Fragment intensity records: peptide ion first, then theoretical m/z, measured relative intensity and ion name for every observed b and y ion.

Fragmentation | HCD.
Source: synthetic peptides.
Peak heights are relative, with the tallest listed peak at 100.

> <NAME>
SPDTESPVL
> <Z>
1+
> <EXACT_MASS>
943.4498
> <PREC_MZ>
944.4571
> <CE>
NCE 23
185.09 : 1 = b(2)
231.17 : 1 = y(2)
300.12 : 2 = b(3)
328.22 : 21 = y(3)
401.17 : 6 = b(4)
415.26 : 26 = y(4)
530.21 : 28 = b(5)
544.30 : 3 = y(5)
617.24 : 100 = b(6)
645.35 : 3 = y(6)
714.29 : 6 = b(7)
760.37 : 2 = y(7)
813.36 : 54 = b(8)
857.43 : 2 = y(8)
END

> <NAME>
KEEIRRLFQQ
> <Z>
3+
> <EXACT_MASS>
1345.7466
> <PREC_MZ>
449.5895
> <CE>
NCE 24
147.08 : 20 = y(1)
258.14 : 1 = b(2)
275.14 : 1 = y(2)
328.69 : 1 = b(5)++
387.19 : 9 = b(3)
406.74 : 1 = b(6)++
424.25 : 1 = y(6)++
463.28 : 1 = b(7)++
480.79 : 49 = y(7)++
536.82 : 4 = b(8)++
545.31 : 21 = y(8)++
600.85 : 19 = b(9)++
609.83 : 100 = y(9)++
656.37 : 1 = b(5)
END

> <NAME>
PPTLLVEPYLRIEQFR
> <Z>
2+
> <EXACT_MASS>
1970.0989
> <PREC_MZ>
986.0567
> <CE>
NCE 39
175.12 : 71 = y(1)
195.11 : 23 = b(2)
296.16 : 76 = b(3)
322.19 : 15 = y(2)
409.24 : 100 = b(4)
450.25 : 41 = y(3)
522.33 : 79 = b(5)
579.29 : 12 = y(4)
611.34 : 72 = y(9)++
621.40 : 27 = b(6)
675.86 : 6 = y(10)++
692.37 : 22 = y(5)
750.44 : 23 = b(7)
781.94 : 7 = y(12)++
838.48 : 8 = y(13)++
889.00 : 9 = y(14)++
937.53 : 48 = y(15)++
1221.67 : 42 = y(9)
1350.72 : 10 = y(10)
1449.78 : 12 = y(11)
1521.87 : 12 = b(13)
1562.87 : 6 = y(12)
END

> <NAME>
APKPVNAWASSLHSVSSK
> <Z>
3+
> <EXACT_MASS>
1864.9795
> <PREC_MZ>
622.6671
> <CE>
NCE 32
147.11 : 38 = y(1)
169.10 : 57 = b(2)
234.14 : 10 = y(2)
297.19 : 37 = b(3)
321.18 : 24 = y(3)
322.67 : 15 = y(6)++
339.70 : 10 = b(7)++
420.25 : 13 = y(4)
422.73 : 9 = y(8)++
432.74 : 13 = b(8)++
466.25 : 20 = y(9)++
468.26 : 13 = b(9)++
501.76 : 13 = y(10)++
507.28 : 48 = y(5)
594.80 : 8 = y(11)++
607.36 : 20 = b(6)
644.34 : 61 = y(6)
678.39 : 69 = b(7)
680.36 : 10 = b(13)++
687.34 : 21 = y(13)++
757.42 : 19 = y(7)
773.41 : 9 = b(15)++
785.40 : 100 = y(15)++
844.45 : 31 = y(8)
849.45 : 36 = y(16)++
864.47 : 10 = b(8)
931.48 : 80 = y(9)
935.51 : 8 = b(9)
1002.52 : 65 = y(10)
1109.57 : 7 = b(11)
1188.60 : 27 = y(11)
1259.64 : 8 = y(12)
END

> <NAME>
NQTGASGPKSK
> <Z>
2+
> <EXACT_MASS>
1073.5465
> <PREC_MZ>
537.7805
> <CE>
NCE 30
147.11 : 7 = y(1)
234.14 : 11 = y(2)
243.11 : 59 = b(2)
344.16 : 11 = b(3)
362.24 : 1 = y(3)
366.21 : 1 = y(8)++
401.18 : 1 = b(4)
416.73 : 6 = y(9)++
459.29 : 6 = y(4)
480.76 : 8 = y(10)++
516.31 : 13 = y(5)
559.25 : 1 = b(6)
603.35 : 20 = y(6)
674.38 : 10 = y(7)
731.40 : 56 = y(8)
832.45 : 100 = y(9)
841.42 : 1 = b(9)
928.45 : 2 = b(10)
960.51 : 1 = y(10)
END

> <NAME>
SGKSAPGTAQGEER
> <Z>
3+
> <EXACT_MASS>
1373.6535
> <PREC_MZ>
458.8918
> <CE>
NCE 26
175.12 : 9 = y(1)
304.16 : 8 = y(2)
309.65 : 9 = y(5)++
343.68 : 15 = b(8)++
345.16 : 7 = y(6)++
379.20 : 6 = b(9)++
395.69 : 3 = y(7)++
431.22 : 18 = b(5)
433.20 : 7 = y(3)
443.22 : 3 = b(10)++
472.73 : 5 = y(9)++
490.23 : 100 = y(4)
528.28 : 3 = b(6)
585.30 : 11 = b(7)
618.28 : 56 = y(5)
686.35 : 22 = b(8)
689.32 : 16 = y(6)
757.38 : 9 = b(9)
847.39 : 4 = y(8)
END

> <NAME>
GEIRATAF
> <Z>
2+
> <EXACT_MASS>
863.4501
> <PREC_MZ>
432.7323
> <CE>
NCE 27
166.09 : 100 = y(1)
187.07 : 11 = b(2)
237.12 : 20 = y(2)
264.15 : 1 = b(5)++
300.16 : 1 = b(3)
314.67 : 3 = b(6)++
350.19 : 1 = b(7)++
456.26 : 6 = b(4)
527.29 : 8 = b(5)
565.31 : 13 = y(5)
628.34 : 33 = b(6)
678.39 : 37 = y(6)
699.38 : 96 = b(7)
END

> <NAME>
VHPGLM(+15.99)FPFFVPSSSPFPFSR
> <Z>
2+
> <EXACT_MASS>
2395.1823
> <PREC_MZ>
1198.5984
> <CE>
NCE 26
175.12 : 1 = y(1)
237.13 : 9 = b(2)
504.29 : 2 = b(5)
506.27 : 2 = y(4)
651.33 : 5 = b(6)
750.39 : 4 = y(6)
798.40 : 10 = b(7)
1080.53 : 100 = y(19)++
1108.54 : 30 = y(10)
1149.06 : 2 = y(20)++
1189.59 : 8 = b(10)
1207.61 : 7 = y(11)
1288.65 : 6 = b(11)
1354.68 : 2 = y(12)
1501.75 : 2 = y(13)
1598.80 : 20 = y(14)
1745.87 : 5 = y(15)
END

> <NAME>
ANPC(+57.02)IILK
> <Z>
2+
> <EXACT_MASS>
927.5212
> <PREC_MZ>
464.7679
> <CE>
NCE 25
147.11 : 4 = y(1)
186.09 : 35 = b(2)
260.20 : 2 = y(2)
283.14 : 1 = b(3)
372.23 : 99 = y(6)++
373.28 : 3 = y(3)
429.25 : 4 = y(7)++
486.36 : 2 = y(4)
556.25 : 1 = b(5)
646.40 : 4 = y(5)
669.34 : 1 = b(6)
743.45 : 100 = y(6)
782.42 : 1 = b(7)
857.49 : 1 = y(7)
END

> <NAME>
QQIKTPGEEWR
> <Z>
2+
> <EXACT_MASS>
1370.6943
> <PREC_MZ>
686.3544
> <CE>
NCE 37
175.12 : 17 = y(1)
257.12 : 25 = b(2)
361.20 : 34 = y(2)
370.21 : 3 = b(3)
387.18 : 5 = y(6)++
490.24 : 10 = y(3)
599.35 : 1 = b(5)
619.28 : 1 = y(4)
622.33 : 2 = y(10)++
676.30 : 9 = y(5)
773.36 : 100 = y(6)
874.41 : 41 = y(7)
882.47 : 1 = b(8)
1002.50 : 41 = y(8)
1115.58 : 28 = y(9)
END

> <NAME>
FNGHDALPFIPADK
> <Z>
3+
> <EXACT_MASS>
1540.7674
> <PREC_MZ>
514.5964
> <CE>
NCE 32
147.11 : 4 = y(1)
167.09 : 1 = y(3)++
215.62 : 7 = y(4)++
262.14 : 14 = y(2)
272.16 : 1 = y(5)++
286.12 : 3 = b(5)++
319.14 : 1 = b(3)
321.64 : 2 = b(6)++
333.18 : 8 = y(3)
378.18 : 1 = b(7)++
394.22 : 33 = y(7)++
426.70 : 6 = b(8)++
430.23 : 100 = y(4)
450.76 : 1 = y(8)++
456.20 : 2 = b(4)
500.24 : 1 = b(9)++
543.31 : 19 = y(5)
571.23 : 5 = b(5)
612.32 : 1 = y(11)++
642.26 : 23 = b(6)
690.38 : 13 = y(6)
697.86 : 1 = y(13)++
755.35 : 27 = b(7)
787.43 : 21 = y(7)
852.40 : 1 = b(8)
900.52 : 1 = y(8)
999.47 : 7 = b(9)
1086.58 : 1 = y(10)
1112.55 : 1 = b(10)
END

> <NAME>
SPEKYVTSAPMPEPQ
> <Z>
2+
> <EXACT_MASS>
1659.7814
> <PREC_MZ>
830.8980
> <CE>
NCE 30
147.08 : 9 = y(1)
185.09 : 1 = b(2)
244.13 : 100 = y(2)
314.13 : 2 = b(3)
373.17 : 2 = y(3)
442.23 : 4 = b(4)
470.22 : 23 = y(4)
482.24 : 1 = b(9)++
601.27 : 1 = y(5)
605.29 : 4 = b(5)
644.82 : 1 = b(12)++
698.32 : 9 = y(6)
704.36 : 8 = b(6)
769.35 : 2 = y(7)
787.38 : 3 = y(14)++
805.41 : 5 = b(7)
892.44 : 4 = b(8)
957.43 : 1 = y(9)
963.48 : 15 = b(9)
1060.53 : 2 = b(10)
1191.57 : 12 = b(11)
1417.67 : 9 = b(13)
END